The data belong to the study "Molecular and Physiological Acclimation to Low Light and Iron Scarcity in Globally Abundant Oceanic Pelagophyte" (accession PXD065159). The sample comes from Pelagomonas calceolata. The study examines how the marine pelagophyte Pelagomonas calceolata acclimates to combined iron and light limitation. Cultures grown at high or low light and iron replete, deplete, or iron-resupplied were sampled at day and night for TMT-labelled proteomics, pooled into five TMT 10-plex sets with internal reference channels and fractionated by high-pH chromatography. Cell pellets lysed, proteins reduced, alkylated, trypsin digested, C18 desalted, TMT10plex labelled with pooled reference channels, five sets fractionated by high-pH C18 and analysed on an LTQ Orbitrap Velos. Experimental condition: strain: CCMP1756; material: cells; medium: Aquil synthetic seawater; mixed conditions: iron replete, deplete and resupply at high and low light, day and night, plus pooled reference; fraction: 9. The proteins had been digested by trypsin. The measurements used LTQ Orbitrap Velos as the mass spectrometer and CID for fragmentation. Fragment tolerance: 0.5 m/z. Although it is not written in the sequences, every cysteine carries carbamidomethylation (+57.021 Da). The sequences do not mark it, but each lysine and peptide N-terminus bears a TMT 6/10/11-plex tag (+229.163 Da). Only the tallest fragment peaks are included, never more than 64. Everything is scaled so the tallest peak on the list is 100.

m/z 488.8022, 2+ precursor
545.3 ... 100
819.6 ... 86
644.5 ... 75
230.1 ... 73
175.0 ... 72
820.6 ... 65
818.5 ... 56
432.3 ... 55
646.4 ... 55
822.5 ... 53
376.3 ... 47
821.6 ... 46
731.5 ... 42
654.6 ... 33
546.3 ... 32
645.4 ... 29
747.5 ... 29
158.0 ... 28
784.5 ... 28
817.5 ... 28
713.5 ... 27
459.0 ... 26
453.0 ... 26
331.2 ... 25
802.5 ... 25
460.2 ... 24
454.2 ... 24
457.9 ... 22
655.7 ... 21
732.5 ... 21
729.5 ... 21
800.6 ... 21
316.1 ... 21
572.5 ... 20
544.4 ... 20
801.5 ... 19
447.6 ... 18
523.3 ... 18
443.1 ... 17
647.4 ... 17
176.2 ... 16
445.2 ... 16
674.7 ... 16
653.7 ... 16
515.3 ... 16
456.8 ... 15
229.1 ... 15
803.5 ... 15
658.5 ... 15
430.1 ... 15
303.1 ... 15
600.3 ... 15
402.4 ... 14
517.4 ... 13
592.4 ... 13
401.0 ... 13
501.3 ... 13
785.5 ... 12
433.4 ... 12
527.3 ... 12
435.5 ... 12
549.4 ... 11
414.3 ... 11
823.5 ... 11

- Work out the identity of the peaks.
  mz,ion
175.0,y(1)+
303.1,a(1)+
316.1,y(3)-NH3+
331.2,b(1)+
414.3,b(2)-H2O+ or y(4)-H2O+
432.3,y(4)+ or b(2)+
517.4,a(3)+
527.3,b(3)-H2O+ or y(5)-H2O+
545.3,y(5)+ or b(3)+
644.5,b(4)+
645.4,b(4)+ M+1
646.4,y(6)+
647.4,y(6)+ M+1
713.5,b(5)-H2O+
731.5,b(5)+
732.5,b(5)+ M+1
784.5,b(6)-H2O+
785.5,b(6)-H2O+ M+1
802.5,b(6)+
803.5,b(6)+ M+1

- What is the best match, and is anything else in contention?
  TTIVSAR
Match confidence: secure

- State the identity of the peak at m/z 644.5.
  Peak m/z 644.5 -> b(4)+: the first 4 residues (TTIV), charge 1+.

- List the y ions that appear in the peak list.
  y1 and y6.

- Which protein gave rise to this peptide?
  Uncharacterized protein (PECAL_4P10810, A0A8J2WZI0), residues 61 to 67.

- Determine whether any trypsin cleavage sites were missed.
  The peptide contains none.